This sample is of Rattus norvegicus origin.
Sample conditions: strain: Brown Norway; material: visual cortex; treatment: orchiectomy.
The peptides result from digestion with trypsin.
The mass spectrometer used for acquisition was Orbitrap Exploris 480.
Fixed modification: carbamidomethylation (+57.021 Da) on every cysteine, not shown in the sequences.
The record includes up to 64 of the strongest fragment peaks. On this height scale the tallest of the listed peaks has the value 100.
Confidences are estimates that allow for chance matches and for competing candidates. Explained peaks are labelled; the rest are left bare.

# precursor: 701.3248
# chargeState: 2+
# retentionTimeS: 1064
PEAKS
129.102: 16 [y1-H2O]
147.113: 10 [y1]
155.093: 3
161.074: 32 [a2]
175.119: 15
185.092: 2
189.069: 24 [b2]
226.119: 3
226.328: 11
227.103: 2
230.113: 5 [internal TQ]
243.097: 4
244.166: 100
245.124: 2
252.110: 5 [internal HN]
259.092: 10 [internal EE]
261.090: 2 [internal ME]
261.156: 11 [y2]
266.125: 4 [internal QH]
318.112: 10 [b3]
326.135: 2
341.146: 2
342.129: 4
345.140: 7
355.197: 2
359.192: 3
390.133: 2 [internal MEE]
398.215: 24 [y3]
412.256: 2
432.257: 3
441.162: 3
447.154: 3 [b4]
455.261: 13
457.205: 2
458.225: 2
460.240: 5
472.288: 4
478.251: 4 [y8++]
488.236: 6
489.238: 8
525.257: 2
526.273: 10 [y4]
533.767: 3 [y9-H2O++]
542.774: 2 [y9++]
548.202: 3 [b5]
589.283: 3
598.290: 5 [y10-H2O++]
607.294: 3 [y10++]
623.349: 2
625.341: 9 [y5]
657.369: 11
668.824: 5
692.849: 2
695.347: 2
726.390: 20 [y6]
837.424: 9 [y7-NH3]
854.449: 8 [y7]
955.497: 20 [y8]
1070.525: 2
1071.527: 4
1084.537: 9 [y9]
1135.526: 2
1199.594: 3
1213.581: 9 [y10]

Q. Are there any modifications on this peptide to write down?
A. None to report.

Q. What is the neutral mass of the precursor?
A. Evaluating 2 × (m/z − 1.00728) gives 1400.635 Da.

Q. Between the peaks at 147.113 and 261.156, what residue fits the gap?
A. A gap of 114.043 fits asparagine (N), residue mass 114.043.

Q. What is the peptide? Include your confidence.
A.
1. GMEETQTVQHNK: 99%

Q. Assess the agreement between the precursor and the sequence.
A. Against the calculated m/z of 701.3250, the error is -0.3 ppm.

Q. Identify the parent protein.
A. VPS37B subunit of ESCRT-I (Vps37b, D3ZU64), residues 34 to 45.

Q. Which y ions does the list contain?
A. y1, y2, y3, y4, y5, y6, y7, y8, y9 and y10.